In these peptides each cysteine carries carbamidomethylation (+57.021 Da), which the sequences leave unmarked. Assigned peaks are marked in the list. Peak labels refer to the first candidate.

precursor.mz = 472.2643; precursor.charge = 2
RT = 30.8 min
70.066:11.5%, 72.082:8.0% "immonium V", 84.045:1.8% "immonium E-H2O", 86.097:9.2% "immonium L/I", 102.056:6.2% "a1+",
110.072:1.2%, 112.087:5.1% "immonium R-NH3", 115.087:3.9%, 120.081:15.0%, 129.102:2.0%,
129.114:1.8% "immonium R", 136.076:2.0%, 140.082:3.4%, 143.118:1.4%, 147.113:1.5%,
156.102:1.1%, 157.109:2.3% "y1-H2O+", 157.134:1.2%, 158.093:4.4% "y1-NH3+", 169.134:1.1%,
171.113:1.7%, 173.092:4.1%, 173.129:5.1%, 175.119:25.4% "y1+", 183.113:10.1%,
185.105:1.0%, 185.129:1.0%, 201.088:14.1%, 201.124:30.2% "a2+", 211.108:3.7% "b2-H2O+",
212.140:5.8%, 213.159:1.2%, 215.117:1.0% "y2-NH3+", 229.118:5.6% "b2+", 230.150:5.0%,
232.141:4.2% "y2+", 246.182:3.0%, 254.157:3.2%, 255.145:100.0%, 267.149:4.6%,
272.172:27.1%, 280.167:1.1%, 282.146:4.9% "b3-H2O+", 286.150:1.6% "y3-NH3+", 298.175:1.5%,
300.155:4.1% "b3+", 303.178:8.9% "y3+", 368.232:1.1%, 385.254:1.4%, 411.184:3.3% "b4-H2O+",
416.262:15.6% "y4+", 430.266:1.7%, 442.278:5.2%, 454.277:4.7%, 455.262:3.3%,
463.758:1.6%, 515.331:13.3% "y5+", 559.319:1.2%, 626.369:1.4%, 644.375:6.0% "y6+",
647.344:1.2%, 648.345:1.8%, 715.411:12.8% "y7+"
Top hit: EVAEVLAGR
Estimated confidence: confident, 99%
PTMs: none; Mass error: +0.6 ppm; Intensity explained: 41%; Backbone bonds with an ion: 7 of 8; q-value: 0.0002; Taxon: Frankia alni; Measured neutral mass: 942.514 Da; Residues whose order the peaks leave open: E1-V2

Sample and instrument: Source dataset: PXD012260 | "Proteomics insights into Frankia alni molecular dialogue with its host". Derived from Frankia alni ACN14a. Sample details: strain: ACN14a. Protein cleavage by trypsin. Run on Q Exactive.